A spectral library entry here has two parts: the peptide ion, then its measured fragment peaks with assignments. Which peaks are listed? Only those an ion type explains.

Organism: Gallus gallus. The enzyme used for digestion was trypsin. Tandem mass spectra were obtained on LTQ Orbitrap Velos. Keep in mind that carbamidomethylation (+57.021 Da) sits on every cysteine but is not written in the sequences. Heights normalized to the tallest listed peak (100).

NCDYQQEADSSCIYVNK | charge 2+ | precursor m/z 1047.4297
129.10;30 [y1-H2O+]
130.09;6 [y1-NH3+]
136.08;23 [immonium Y]
147.11;18 [y1+]
244.13;17 [y2-NH3+]
247.09;14 [a2+]
258.06;7 [b2-NH3+]
261.16;86 [y2+]
275.08;92 [b2+]
276.06;5 [CD internal]
292.13;6 [YQ internal]
360.22;57 [y3+]
373.08;14 [b3-NH3+]
390.11;100 [b3+]
523.29;97 [y4+]
525.18;22 [a4+]
553.17;40 [b4+]
567.18;5 [CDYQ internal]
636.37;14 [y5+]
664.20;5 [b5-NH3+]
681.23;31 [b5+]
792.26;6 [b6-NH3+]
796.40;12 [y6+]
809.29;6 [b6+]
883.43;27 [y7+]
938.32;15 [b7+]
970.46;46 [y8+]
1085.50;32 [y9+]
1156.53;81 [y10+]
1267.55;11 [y11-H2O+]
1285.57;77 [y11+]
1396.60;27 [y12-NH3+]
1413.64;56 [y12+]
1524.64;31 [y13-NH3+]
1541.70;24 [y13+]
1704.74;17 [y14+]
Estimated confidence: secure

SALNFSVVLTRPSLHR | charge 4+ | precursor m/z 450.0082
110.07;20 [immonium H]
112.09;5 [immonium R-NH3]
120.08;92 [immonium F]
131.08;21 [a2+]
157.13;7 [AL-CO internal]
158.09;5 [y1-NH3+]
159.08;11 [b2+]
173.13;4 [SL-CO internal]
175.12;38 [y1+]
183.11;5 [SL-H2O internal]
185.13;5 [AL internal]
201.12;8 [SL internal]
215.14;7 [LT internal]
228.13;12 [LN internal]
234.12;5 [NF-CO internal]
262.12;5 [NF internal]
272.16;4 [b3+]
386.20;4 [b4+]
602.29;9 [b6-H2O+]
609.35;18 [y5+]
849.47;4 [y7-NH3+]
866.50;24 [y7+]
979.58;81 [y8+]
1061.63;5 [y9-NH3+]
1078.65;100 [y9+]
1177.72;37 [y10+]
1264.75;30 [y11+]
1411.81;10 [y12+]
Estimated confidence: secure